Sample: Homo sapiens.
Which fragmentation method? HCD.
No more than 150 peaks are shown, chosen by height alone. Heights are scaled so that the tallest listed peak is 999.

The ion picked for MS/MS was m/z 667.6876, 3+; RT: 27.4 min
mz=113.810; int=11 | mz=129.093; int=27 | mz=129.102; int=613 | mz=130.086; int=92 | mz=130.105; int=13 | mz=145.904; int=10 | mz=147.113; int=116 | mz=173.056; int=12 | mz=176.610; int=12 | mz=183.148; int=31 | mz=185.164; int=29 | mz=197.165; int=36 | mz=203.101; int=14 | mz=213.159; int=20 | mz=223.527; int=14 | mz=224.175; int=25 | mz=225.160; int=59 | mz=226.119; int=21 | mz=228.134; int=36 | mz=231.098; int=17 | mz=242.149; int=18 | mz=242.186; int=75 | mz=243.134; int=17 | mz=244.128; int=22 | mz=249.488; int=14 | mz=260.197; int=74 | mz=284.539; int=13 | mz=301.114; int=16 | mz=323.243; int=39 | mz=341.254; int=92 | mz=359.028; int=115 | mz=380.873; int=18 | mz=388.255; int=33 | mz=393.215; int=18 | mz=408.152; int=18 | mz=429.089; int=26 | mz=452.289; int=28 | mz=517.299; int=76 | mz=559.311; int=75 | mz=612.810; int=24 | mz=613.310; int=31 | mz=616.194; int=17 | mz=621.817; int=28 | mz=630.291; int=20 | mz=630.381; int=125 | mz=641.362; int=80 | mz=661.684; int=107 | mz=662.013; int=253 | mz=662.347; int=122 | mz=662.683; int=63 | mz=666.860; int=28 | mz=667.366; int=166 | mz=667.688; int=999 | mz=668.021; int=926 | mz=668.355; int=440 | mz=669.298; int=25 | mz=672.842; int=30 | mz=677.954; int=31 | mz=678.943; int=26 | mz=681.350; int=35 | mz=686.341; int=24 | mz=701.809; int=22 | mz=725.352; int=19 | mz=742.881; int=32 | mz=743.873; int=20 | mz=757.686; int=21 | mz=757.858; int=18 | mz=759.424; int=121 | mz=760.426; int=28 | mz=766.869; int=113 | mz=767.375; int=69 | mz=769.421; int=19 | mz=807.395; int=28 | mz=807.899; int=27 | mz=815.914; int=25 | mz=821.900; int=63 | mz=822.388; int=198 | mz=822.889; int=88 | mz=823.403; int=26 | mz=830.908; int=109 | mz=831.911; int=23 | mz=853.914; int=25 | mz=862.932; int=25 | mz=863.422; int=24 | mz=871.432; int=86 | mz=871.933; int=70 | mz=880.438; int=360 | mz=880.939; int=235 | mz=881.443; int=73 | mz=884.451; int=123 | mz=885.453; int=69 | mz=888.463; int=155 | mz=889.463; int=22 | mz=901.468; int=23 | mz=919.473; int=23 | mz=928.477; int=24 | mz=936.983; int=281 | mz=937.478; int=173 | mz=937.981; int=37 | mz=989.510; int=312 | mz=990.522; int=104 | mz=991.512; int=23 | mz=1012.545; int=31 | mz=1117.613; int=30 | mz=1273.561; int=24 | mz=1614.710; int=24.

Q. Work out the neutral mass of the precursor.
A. Neutral mass = 3 × (m/z − 1.00728) = 2000.041 Da.

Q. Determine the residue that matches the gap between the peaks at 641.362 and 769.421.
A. Measured gap 128.059 versus residue mass 128.059: a match to glutamine (Q).

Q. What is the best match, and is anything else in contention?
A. KLVQGDQDKTEQ[+0.9840]LEQLK
Conf.: 0.99

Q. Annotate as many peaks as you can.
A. 129.10 is y1-H2O, 130.09 is y1-NH3, 130.11 is y1-H2O isotope, 147.11 is y1, 173.06 is int GD, 185.16 is int LV-CO, 203.10 is int TE-CO, 213.16 is int LV, 224.18 is b2-H2O, 225.16 is b2-NH3, 228.13 is int VQ, 231.10 is int TE, 242.15 is int QL, 242.19 is b2, 243.13 is int Q[+0.9840]L, 244.13 is int DK, 260.20 is y2, 301.11 is int QGD, 323.24 is b3-H2O, 341.25 is b3, 388.26 is y3, 452.29 is b4-NH3, 517.30 is y4, 559.31 is y9²⁺, 612.81 is b11-H2O²⁺, 613.31 is b11-NH3²⁺, 621.82 is b11²⁺, 630.38 is y5, 641.36 is b6, 661.68 is p-H2O³⁺, 662.01 is p-NH3³⁺, 662.35 is p-NH3³⁺ isotope, 662.68 is p-NH3³⁺ 2nd isotope, 667.69 is p³⁺, 668.02 is p³⁺ isotope, 668.36 is p³⁺ 2nd isotope, 686.34 is b12²⁺, 742.88 is b13²⁺, 759.42 is y6, 760.43 is y6 isotope, 766.87 is y13²⁺, 767.38 is y13²⁺ isotope, 769.42 is b7, 807.40 is b14²⁺, 807.90 is b14²⁺ isotope, 821.90 is y14-H2O²⁺, 822.39 is y14-NH3²⁺, 822.89 is y14-NH3²⁺ isotope, 830.91 is y14²⁺, 871.43 is b15²⁺, 871.93 is b15²⁺ isotope, 880.44 is y15²⁺, 880.94 is y15²⁺ isotope, 881.44 is y15²⁺ 2nd isotope, 884.45 is b8, 885.45 is b8 isotope, 888.46 is y7, 889.46 is y7 isotope, 919.47 is b16-NH3²⁺, 928.48 is y16-NH3²⁺, 936.98 is y16²⁺, 937.48 is y16²⁺ isotope, 937.98 is y16²⁺ 2nd isotope, 989.51 is y8, 1012.55 is b9, 1117.61 is y9

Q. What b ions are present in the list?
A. b2, b3, b6, b7, b8, b9, b11, b12, b13, b14 and b15.

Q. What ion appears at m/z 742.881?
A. m/z 742.881 is b13²⁺: the first 13 residues (KLVQGDQDKTEQL), charge 2+.

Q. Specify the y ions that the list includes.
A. y1, y2, y3, y4, y5, y6, y7, y8, y9, y13, y14, y15 and y16.